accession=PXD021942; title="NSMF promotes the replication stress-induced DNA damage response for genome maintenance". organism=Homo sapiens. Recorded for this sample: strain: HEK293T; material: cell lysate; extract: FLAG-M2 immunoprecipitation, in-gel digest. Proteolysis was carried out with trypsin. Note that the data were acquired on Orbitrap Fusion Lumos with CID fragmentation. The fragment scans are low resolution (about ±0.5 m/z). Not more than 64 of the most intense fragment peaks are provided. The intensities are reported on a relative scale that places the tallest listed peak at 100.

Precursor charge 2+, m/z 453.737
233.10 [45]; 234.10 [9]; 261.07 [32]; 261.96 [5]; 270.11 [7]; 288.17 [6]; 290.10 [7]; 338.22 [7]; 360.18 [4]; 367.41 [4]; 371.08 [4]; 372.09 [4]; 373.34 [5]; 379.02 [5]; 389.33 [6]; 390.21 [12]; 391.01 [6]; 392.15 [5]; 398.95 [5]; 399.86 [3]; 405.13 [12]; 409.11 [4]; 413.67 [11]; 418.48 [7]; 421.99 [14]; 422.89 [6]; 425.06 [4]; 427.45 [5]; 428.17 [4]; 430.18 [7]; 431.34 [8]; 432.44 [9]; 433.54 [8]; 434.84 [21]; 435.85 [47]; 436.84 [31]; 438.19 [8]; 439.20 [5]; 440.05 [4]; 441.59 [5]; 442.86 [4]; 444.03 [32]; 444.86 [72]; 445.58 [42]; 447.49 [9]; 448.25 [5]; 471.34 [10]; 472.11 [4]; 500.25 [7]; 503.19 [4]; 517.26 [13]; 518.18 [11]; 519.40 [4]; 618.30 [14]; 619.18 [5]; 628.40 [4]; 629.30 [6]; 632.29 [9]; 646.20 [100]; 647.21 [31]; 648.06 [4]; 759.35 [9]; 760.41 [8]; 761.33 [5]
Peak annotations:
mz,ion
233.10,a2
261.07,y2 or b2
390.21,b3
444.86,precursor-H2O 2+
517.26,y4
618.30,a5
646.20,y5
647.21,y5 13C
759.35,y6
Candidates:
#1 FLEQQNK	0.85
Formula: C40H63N11O13 | Theoretical neutral mass: 905.4607 Da | Neutral mass: 905.459 Da | Order taken from the database: Q4-K7